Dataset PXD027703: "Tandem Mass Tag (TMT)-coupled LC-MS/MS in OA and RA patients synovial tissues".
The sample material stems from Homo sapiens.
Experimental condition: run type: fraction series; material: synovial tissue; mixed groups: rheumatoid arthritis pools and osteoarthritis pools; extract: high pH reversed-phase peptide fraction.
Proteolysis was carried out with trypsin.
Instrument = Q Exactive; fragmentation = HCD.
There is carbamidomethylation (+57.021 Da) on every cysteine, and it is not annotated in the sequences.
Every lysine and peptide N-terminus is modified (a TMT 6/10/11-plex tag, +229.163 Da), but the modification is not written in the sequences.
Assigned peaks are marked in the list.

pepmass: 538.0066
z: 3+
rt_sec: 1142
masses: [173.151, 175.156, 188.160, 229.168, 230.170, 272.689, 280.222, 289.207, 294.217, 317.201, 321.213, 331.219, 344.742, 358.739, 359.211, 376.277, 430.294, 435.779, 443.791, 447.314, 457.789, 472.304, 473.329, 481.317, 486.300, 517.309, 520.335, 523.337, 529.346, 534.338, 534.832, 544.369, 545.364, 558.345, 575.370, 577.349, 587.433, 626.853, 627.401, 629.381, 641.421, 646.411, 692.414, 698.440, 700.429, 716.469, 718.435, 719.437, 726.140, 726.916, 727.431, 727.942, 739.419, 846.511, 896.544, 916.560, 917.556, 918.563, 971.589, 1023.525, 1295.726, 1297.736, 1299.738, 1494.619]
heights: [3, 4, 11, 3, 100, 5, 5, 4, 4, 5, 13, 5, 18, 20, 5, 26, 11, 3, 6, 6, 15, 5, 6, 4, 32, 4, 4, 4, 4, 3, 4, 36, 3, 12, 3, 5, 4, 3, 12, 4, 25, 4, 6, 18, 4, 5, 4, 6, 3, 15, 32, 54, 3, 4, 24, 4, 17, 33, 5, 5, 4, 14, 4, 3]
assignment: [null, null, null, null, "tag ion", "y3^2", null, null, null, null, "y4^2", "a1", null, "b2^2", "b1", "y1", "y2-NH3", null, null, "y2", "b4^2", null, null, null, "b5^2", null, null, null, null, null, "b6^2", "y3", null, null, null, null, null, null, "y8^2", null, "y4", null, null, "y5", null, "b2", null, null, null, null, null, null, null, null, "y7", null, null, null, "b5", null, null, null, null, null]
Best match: EKPTGPPAK
Confidence in the match: 99%
Molecular formula: C65[13C]12H129N14[15N]3O19
Share of listed intensity explained: 51%
From protein: Allograft inflammatory factor 1 (AIF1, P55008)
Protein positions: 132-140
Taxon: Homo sapiens
Neutral mass: 1610.998 Da